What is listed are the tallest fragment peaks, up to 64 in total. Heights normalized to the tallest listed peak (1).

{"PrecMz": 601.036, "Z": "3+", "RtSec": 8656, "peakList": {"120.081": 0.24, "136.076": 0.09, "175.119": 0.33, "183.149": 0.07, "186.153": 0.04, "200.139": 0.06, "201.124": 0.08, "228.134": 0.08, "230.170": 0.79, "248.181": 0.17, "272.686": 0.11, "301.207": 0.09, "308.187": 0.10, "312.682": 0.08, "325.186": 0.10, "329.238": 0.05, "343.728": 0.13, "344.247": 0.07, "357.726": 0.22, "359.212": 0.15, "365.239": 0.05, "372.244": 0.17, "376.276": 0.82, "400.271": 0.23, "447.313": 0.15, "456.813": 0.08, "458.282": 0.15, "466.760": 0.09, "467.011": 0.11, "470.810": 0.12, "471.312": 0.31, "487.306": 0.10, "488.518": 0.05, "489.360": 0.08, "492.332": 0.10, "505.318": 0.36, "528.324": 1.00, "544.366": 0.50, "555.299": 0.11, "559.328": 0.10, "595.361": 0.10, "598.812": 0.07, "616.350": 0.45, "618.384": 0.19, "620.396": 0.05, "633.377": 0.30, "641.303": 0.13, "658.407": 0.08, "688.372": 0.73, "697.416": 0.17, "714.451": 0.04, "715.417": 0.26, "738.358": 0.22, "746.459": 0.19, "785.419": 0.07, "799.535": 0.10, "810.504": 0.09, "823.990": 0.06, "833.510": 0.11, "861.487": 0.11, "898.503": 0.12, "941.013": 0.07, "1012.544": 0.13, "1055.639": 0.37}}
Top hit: [+229.1629]-RIQSLLDIQEK[+229.1629]
Conf.: 0.99
PTMs: a TMT 6/10/11-plex tag on the N-terminus and a TMT 6/10/11-plex tag on K11
Elemental formula: C74[13C]8H143N19[15N]2O23
Intensity explained: 45%
Bonds covered: 6 of 10
Species: Homo sapiens
Interpreted peaks: y1 +K[+229.1629] at 376.276, y2 +E at 505.318, y3 +Q at 633.377, y4 +I at 746.459, y5 +D at 861.487, b4 at 714.451, b4^2+ at 357.726, b6^2+ +LL at 470.810, b7 +D at 1055.639, b7^2+ at 528.324, y2-18 at 487.306, y3-17 at 616.350, y3-18^2+ at 308.187, b4-17 at 697.416, b5-17 at 810.504, precursor-17^3+ at 595.361, whole tag at 230.170

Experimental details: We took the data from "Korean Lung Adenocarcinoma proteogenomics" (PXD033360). The sample analysed here came from Homo sapiens. Cryo-pulverized tissue lysed in 8 M urea, reduced, alkylated, LysC/trypsin digested, TMT 10-plex labelled, high-pH reversed-phase fractionated (24 fractions), nanoLC C18 50 cm, 180 min gradient, Q Exactive DDA HCD. Experimental condition: material: lung tissue; clinical group: never-smoker lung adenocarcinoma without EGFR or ALK alteration; extract: tryptic peptides, high-pH reversed-phase fraction, global proteome; fraction: 14. Proteolytic enzyme: trypsin. Recorded with HCD fragmentation (instrument: Q Exactive).